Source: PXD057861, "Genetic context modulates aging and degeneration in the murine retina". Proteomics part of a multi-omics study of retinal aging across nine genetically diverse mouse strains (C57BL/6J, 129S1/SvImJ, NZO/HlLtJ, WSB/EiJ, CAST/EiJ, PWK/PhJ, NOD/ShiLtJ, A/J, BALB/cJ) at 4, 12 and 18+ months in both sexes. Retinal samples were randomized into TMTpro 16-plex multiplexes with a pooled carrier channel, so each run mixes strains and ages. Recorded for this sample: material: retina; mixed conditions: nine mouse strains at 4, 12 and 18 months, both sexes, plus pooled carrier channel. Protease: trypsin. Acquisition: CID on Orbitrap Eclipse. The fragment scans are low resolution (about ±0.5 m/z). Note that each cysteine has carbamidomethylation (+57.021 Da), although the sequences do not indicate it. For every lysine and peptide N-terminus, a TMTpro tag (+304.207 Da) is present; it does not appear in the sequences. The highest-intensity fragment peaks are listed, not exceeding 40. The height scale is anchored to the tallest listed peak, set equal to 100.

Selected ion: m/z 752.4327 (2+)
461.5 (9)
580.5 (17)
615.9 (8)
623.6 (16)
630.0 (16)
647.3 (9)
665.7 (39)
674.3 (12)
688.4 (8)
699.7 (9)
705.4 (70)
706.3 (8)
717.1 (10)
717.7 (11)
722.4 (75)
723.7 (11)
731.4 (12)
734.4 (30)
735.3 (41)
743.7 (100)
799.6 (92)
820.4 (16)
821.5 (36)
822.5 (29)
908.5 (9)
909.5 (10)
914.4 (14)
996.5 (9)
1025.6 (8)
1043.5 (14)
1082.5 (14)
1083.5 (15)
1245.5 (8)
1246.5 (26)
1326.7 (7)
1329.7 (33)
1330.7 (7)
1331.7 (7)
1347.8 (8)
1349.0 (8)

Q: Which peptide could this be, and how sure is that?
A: REDLLNNVAR - very strong

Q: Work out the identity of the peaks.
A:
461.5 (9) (b1)
580.5 (17) (b7^2)
615.9 (8) (?)
623.6 (16) (?)
630.0 (16) (b8^2)
647.3 (9) (?)
665.7 (39) (b9^2)
674.3 (12) (?)
688.4 (8) (b3-NH3)
699.7 (9) (?)
705.4 (70) (b3)
706.3 (8) (b3 iso1)
717.1 (10) (?)
717.7 (11) (?)
722.4 (75) (?)
723.7 (11) (?)
731.4 (12) (?)
734.4 (30) (?)
735.3 (41) (?)
743.7 (100) (p-H2O^2)
799.6 (92) (y7)
820.4 (16) (?)
821.5 (36) (?)
822.5 (29) (?)
908.5 (9) (?)
909.5 (10) (?)
914.4 (14) (y8)
996.5 (9) (?)
1025.6 (8) (?)
1043.5 (14) (y9)
1082.5 (14) (?)
1083.5 (15) (?)
1245.5 (8) (?)
1246.5 (26) (?)
1326.7 (7) (?)
1329.7 (33) (b9)
1330.7 (7) (b9 iso1)
1331.7 (7) (?)
1347.8 (8) (?)
1349.0 (8) (?)

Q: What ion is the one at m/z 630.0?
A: m/z: 630.0 | Ion: b8^2 | Description: the first 8 residues (REDLLNNV), charge 2+